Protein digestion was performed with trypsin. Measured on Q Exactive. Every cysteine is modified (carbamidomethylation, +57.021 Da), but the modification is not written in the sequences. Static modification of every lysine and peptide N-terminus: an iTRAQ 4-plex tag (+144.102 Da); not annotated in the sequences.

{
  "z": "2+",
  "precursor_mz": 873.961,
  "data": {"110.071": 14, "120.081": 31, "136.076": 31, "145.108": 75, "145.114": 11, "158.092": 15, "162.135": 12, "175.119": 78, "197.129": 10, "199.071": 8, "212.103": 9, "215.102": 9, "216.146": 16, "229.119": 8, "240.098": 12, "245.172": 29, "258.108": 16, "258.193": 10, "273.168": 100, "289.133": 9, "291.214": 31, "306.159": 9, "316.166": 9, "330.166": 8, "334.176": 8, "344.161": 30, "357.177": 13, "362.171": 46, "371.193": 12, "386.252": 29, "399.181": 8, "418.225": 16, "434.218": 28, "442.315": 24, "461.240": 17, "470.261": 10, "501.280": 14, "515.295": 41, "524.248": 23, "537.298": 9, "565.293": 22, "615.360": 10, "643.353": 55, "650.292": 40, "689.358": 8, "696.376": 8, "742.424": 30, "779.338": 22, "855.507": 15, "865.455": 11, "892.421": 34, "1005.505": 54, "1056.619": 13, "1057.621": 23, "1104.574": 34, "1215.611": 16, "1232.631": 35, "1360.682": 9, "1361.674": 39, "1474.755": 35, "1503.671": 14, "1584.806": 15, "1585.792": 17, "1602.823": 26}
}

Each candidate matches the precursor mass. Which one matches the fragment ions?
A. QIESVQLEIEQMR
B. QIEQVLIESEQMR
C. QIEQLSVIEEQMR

B.

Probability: 99%
Assignments:
175.119	y1
306.159	y2
434.218	y3
650.292	y5
779.338	y6
892.421	y7
1005.505	y8
1104.574	y9
1232.631	y10
1361.674	y11
1474.755	y12
273.168	b1
386.252	b2
515.295	b3
643.353	b4
742.424	b5
855.507	b6
158.092	y1-NH3
289.133	y2-NH3
1215.611	y10-NH3
245.172	a1
615.360	a4
865.455	precursor-NH3(2+)
240.098	int EQ-H2O
258.108	int EQ
330.166	int IES
357.177	int EQV
371.193	int IEQ
470.261	int IEQV
145.108	intact tag